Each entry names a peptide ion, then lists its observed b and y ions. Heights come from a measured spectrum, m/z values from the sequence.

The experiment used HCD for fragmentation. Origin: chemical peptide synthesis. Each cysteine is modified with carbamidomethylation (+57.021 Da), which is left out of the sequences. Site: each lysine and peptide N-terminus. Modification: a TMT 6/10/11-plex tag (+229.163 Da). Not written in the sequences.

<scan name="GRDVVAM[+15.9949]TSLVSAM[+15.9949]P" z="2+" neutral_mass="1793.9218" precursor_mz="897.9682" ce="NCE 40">
<mz>827.494 756.457 731.400 687.884 657.388 638.350 581.808 558.320 538.292 487.768 443.293 287.192 263.106 116.071</mz>
<rel_int>12 17 18 28 18 68 100 53 29 31 22 12 50 54</rel_int>
<ion>"b6" "b5" "b12²⁺" "b11²⁺" "b4" "b10²⁺" "b9²⁺" "b3" "b8²⁺" "b7²⁺" "b2" "b1" "y2" "y1"</ion>
</scan>

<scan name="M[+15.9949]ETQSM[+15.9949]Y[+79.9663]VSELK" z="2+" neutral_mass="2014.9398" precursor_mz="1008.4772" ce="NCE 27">
<mz>1640.679 1527.595 1510.706 1311.520 1281.600 1194.568 1047.532 822.386 804.503 735.354 705.434 618.402 607.296 506.248 489.360 377.206 376.276</mz>
<rel_int>9 7 8 5 15 8 9 11 13 34 35 12 22 37 62 30 100</rel_int>
<ion>"b11" "b10" "y10" "b8" "y8" "y7" "y6" "b5" "y5" "b4" "y4" "y3" "b3" "b2" "y2" "b1" "y1"</ion>
</scan>

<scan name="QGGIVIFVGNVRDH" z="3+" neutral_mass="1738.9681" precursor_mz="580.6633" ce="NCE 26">
<mz>1056.558 1043.645 944.577 943.474 797.508 796.406 792.957 735.443 697.338 684.424 640.316 585.356 528.783 526.273 472.241 427.205 398.707 349.172 320.662 271.104 156.077 120.081</mz>
<rel_int>8 2 13 34 56 42 10 4 100 95 15 54 17 8 34 8 32 11 4 3 14 59</rel_int>
<ion>"y9" "b8" "b7" "y8" "b6" "y7" "b13²⁺" "b12²⁺" "y6" "b5" "y5" "b4" "y9²⁺" "y4" "y8²⁺" "y3" "y7²⁺" "y6²⁺" "y5²⁺" "y2" "y1" "imm F"</ion>
</scan>

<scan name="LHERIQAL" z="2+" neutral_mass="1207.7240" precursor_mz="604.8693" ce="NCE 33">
<mz>866.484 765.457 729.425 609.356 600.383 539.322 503.803 480.313 439.774 433.746 383.232 343.254 331.198 203.139 132.102</mz>
<rel_int>97 6 20 46 50 73 100 30 45 9 50 86 11 12 11</rel_int>
<ion>"y7" "b4" "y6" "b3" "y5" "b7²⁺" "b6²⁺" "b2" "b5²⁺" "y7²⁺" "b4²⁺" "b1" "y3" "y2" "y1"</ion>
</scan>

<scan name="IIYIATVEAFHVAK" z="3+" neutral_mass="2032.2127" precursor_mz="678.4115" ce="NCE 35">
<mz>1350.787 1301.741 1230.704 1203.719 1132.682 1129.657 1030.588 1003.639 904.570 901.546 845.990 830.509 829.479 803.523 793.961 789.448 744.427 732.486 707.916 683.440 651.374 619.402 615.856 565.332 546.381 515.798 456.338 451.276 447.313 415.758 376.276 343.254 342.224</mz>
<rel_int>10 2 1 16 11 2 5 5 16 6 3 14 3 18 12 3 23 16 2 39 2 13 2 2 72 4 9 9 100 9 21 10 45</rel_int>
<ion>"b10" "y10" "y9" "b9" "b8" "y8" "y7" "b7" "b6" "y6" "y13²⁺" "y5" "b13²⁺" "b5" "b12²⁺" "y12²⁺" "b11²⁺" "b4" "y11²⁺" "y4" "y10²⁺" "b3" "y9²⁺" "y8²⁺" "y3" "y7²⁺" "b2" "y6²⁺" "y2" "y5²⁺" "y1" "b1" "y4²⁺"</ion>
</scan>